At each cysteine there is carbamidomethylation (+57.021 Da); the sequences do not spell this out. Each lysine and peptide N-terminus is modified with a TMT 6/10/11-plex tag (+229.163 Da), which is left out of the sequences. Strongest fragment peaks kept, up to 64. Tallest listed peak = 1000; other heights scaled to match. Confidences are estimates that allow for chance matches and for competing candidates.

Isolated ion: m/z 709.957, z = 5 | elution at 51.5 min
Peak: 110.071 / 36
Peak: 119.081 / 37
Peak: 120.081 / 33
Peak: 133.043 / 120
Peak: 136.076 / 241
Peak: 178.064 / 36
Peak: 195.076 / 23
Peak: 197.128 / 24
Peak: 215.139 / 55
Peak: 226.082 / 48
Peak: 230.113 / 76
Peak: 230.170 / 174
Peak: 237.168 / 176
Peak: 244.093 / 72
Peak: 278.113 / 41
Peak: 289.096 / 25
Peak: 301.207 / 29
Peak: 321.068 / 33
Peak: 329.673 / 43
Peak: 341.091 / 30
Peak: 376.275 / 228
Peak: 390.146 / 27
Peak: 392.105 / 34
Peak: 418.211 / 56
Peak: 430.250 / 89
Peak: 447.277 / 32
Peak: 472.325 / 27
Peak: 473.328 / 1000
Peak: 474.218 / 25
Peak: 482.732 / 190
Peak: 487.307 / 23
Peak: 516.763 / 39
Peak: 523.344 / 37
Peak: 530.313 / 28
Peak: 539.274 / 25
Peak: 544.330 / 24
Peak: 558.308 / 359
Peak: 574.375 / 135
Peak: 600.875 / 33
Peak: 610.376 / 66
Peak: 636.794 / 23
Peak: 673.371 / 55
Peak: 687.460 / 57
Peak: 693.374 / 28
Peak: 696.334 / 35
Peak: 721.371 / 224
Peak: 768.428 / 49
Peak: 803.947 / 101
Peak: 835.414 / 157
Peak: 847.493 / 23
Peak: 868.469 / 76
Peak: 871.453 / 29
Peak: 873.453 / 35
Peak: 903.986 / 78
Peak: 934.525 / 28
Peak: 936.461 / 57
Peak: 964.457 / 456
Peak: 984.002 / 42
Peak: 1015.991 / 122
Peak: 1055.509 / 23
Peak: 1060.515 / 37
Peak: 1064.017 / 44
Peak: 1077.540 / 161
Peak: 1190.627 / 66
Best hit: AEQYNEILTQCCAEADKESCLTPK
ID confidence: firm, 99%
Measured neutral mass: 3544.749 Da | Order not fixed by the main ion series: T9-Q10, D16-E18
Fragment assignments:
- immonium C(cam), 133.043
- immonium Y, 136.076
- LT-H2O internal, 197.128
- LT internal, 215.139
- NE-H2O internal, 226.082
- TQ internal, 230.113
- tag ion, 230.170
- y2(2+), 237.168
- NE internal, 244.093
- YN internal, 278.113
- QC internal, 289.096
- b1, 301.207
- CC internal, 321.068
- y1, 376.275
- TQC internal, 390.146
- CCA internal, 392.105
- b2, 430.250
- y2, 473.328
- KE internal, 487.307
- a3, 530.313
- ADK internal, 544.330
- b3, 558.308
- y3, 574.375
- EADK internal, 673.371
- y4, 687.460
- a4, 693.374
- b4, 721.371
- y9(2+), 768.428
- y10(2+), 803.947
- b5, 835.414
- y5, 847.493
- y11(2+), 868.469
- y12(2+), 903.986
- y6, 934.525
- a6, 936.461
- b6, 964.457
- y13(2+), 984.002
- y14-NH3(2+), 1055.509
- b7-NH3, 1060.515
- y14(2+), 1064.017
- b7, 1077.540
- b8, 1190.627

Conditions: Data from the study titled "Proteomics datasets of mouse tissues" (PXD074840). The sample is from Mus musculus. The peptides come from proteins digested with trypsin. Recorded with HCD fragmentation (instrument: Orbitrap Exploris 240).